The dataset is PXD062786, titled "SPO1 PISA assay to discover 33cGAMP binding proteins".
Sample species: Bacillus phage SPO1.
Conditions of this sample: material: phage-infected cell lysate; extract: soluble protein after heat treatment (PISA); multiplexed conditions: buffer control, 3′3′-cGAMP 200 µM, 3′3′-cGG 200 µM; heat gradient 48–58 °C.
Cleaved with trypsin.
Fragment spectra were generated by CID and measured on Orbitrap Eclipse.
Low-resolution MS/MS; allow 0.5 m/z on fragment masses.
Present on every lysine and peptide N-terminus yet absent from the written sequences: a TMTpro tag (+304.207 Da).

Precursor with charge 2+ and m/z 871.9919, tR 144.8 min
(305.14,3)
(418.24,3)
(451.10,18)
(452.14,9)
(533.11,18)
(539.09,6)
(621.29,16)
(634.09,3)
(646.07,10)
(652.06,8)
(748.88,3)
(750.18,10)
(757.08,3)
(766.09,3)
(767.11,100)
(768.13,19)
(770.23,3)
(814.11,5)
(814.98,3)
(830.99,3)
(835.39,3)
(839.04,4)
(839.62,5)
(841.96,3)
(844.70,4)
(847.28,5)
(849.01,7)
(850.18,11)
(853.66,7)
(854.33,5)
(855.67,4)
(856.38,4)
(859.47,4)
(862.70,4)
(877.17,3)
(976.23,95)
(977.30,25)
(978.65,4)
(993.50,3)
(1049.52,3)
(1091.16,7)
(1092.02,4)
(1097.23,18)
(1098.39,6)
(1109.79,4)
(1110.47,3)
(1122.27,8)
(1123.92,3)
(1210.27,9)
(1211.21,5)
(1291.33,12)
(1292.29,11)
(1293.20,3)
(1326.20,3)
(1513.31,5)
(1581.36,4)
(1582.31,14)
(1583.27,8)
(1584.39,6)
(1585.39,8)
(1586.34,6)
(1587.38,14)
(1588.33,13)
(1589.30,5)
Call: FSIDPEEGLK - 99%
Mods: only the fixed ones | Molecular formula: C67[13C]14H129N13[15N]4O24 | Theoretical neutral mass: 1741.9747 Da | Mass error: -3.2 ppm | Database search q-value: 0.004 | Precursor neutral mass: 1741.969 Da
Fragment annotation: 451.10 -> y1 | 621.29 -> y3 | 750.18 -> y4 | 976.23 -> y6 | 1091.16 -> y7 | 1291.33 -> y9 | 646.07 -> y9(2+) | 539.09 -> b2 | 652.06 -> b3 | 767.11 -> b4 | 1122.27 -> b7 | 634.09 -> b3-H2O | 862.70 -> parent-H2O(2+) | 768.13 -> b4 isotope | 977.30 -> y6 isotope | 1092.02 -> y7 isotope